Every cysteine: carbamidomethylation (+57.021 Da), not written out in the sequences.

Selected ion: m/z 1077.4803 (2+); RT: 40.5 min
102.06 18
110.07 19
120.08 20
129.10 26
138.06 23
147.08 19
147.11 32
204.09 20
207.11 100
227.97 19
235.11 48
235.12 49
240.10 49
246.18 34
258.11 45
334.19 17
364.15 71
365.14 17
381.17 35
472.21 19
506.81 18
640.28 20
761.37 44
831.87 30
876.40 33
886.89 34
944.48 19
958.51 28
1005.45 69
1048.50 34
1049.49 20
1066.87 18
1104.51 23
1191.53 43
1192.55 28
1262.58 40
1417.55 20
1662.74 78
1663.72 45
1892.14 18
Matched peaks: 147.11 y_1, 246.18 y_2, 761.37 y_7, 876.40 y_8, 1005.45 y_9, 1104.51 y_10, 1191.53 y_11, 1262.58 y_12, 1662.74 y_16, 831.87 y_16++, 235.11 b_2, 364.15 b_3, 129.10 y_1-H2O, 886.89 y_17-H2O++, 207.11 a_2, 240.10 int. EQ-H2O, 258.11 int. EQ, 102.06 imm. E, 120.08 imm. F
Peptide call: SFEQPSSEASVEDSNQADVK
Est. probability: 99%
Lower-ranked matches: none in contention
Modifications: none; Formula: C88H136N24O39; Calculated mass: 2152.9397 Da; Error: +3.0 ppm; Protein: DmX-like protein 1 (DMXL1, Q9Y485); Location: 416-435; Observed mass: 2152.946 Da; Order taken from the database: S1-F2, P5-E8, S14-D18

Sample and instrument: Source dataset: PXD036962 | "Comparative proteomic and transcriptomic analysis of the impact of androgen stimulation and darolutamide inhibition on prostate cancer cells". Sampled organism(s): Homo sapiens. Experimental condition: strain: VCaP; material: prostate cancer cell line. Cleaved with trypsin. Mass spectrometer: Q Exactive Plus. Fragmentation method: HCD.